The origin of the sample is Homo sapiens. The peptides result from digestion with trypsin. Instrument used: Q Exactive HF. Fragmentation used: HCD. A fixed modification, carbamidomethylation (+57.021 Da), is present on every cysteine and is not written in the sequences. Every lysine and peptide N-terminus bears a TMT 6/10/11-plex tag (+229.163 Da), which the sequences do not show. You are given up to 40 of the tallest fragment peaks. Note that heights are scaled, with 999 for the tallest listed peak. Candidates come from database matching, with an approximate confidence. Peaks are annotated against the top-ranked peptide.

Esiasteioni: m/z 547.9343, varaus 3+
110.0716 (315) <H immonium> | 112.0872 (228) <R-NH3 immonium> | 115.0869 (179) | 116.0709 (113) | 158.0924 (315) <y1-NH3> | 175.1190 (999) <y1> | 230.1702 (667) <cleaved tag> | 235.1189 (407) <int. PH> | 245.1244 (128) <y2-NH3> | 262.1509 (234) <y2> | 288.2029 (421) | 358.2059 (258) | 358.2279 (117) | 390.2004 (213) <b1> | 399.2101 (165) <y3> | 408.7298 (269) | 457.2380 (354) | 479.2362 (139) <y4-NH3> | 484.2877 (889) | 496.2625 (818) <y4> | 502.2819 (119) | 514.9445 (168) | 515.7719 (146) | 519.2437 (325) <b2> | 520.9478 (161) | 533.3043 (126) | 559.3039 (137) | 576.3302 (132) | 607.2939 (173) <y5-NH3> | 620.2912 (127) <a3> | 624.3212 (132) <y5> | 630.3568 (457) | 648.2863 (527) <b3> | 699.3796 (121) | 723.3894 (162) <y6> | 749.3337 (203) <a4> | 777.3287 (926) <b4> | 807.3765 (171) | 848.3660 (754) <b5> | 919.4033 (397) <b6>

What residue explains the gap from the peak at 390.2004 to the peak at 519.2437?
A difference of 129.0433 is observed; it matches glutamate (E), residue mass 129.0426.

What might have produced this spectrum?
CEEEAAVQPHSR
Confidence in the match: 99%